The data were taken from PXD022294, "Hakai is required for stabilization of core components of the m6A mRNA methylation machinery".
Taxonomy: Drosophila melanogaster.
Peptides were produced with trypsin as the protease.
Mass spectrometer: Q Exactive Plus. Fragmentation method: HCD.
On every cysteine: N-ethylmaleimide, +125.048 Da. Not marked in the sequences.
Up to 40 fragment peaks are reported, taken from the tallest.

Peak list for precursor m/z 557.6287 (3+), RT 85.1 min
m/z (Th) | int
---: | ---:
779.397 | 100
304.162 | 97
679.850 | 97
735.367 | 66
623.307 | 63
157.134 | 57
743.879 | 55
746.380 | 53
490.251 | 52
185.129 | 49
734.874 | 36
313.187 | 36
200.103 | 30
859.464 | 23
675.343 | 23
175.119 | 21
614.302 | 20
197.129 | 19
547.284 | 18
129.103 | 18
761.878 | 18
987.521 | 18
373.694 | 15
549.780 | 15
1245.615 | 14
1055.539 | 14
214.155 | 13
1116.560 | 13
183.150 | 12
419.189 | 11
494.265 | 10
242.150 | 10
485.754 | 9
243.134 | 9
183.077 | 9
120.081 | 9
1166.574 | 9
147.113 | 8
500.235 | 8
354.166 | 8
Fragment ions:
175.119 y1 +R
304.162 y2 +E
419.189 y3 +D
547.284 y4 +K
675.343 y5 +Q
746.380 y6 +A
373.694 y6++
859.464 y7 +I
987.521 y8 +Q
494.265 y8++
1116.560 y9 +E
1245.615 y10 +E
623.307 y10++
679.850 y11++ +L
743.879 y12++ +Q
779.397 y13++ +A
185.129 b2 +IA
313.187 b3 +Q
485.754 y8-NH3++
549.780 y9-H2O++
614.302 y10-H2O++
734.874 y12-H2O++
735.367 y12-NH3++
157.134 a2
200.103 AQ internal
214.155 QL-CO internal
242.150 QL internal
243.134 LE internal
500.235 QLEE internal
Suggested sequence: IAQLEEQIAQKDER
Assignment confidence: very strong, 99%
Modified residues: none
Monoisotopic mass: 1669.8635 Da
Error: +0.5 ppm
Protein: Centrosomin (cnn, P54623)
Protein positions: 896-909